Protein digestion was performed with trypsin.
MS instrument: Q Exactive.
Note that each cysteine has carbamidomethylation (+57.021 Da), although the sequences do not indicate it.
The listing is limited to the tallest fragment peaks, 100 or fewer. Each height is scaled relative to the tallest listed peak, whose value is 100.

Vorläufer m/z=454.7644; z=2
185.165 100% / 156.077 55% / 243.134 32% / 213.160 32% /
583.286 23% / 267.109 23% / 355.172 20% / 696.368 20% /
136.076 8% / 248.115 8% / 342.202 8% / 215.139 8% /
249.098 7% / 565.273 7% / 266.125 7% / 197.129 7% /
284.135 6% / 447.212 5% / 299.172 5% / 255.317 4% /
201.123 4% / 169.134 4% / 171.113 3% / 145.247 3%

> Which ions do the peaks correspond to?
156.077 y1 +H, 284.135 y2 +Q, 355.172 y3 +A, 583.286 y5 +EV, 696.368 y6 +L, 213.160 b2 +LV, 266.125 y2-H2O, 267.109 y2-NH3, 565.273 y5-H2O, 185.165 a2, 171.113 internal VA, 215.139 internal LE-CO, 243.134 internal LE, 299.172 internal VAQ, 342.202 internal VLE

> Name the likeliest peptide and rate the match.
1) LVLEVAQH (confident)

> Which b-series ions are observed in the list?
b2.